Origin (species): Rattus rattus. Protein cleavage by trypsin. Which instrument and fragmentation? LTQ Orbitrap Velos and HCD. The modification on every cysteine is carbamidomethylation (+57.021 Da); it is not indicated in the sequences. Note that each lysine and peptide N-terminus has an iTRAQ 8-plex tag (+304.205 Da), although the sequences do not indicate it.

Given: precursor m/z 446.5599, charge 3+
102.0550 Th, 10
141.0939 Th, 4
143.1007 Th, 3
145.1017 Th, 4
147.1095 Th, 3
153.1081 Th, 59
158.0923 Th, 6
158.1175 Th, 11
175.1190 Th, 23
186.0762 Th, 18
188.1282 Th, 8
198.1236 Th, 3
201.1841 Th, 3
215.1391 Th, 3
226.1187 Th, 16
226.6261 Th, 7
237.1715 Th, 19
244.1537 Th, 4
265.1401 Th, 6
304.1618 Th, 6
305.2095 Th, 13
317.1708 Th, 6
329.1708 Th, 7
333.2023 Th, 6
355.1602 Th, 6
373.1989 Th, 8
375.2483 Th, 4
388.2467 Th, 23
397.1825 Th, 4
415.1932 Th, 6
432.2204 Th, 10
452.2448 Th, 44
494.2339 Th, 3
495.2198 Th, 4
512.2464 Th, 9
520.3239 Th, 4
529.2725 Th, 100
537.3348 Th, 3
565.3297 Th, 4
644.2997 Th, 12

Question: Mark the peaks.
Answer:
y1: 175.1190
y2: 304.1618
y3: 432.2204
y4: 529.2725
y4++: 265.1401
y5: 644.2997
b1: 452.2448
b2: 565.3297
y1-NH3: 158.0923
y3-NH3: 415.1932
y4-NH3: 512.2464
a2: 537.3348
int(PQ-CO): 198.1236
int(PQ): 226.1187
int(PQE): 355.1602
Imm-E: 102.0550
tag ion: 305.2095

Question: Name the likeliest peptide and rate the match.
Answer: M[Oxidation]LEDPQER
Match confidence: confident, 99%
Not ruled out: -

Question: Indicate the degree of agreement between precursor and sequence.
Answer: Since the calculated m/z is 446.5606, the error works out to -1.6 ppm.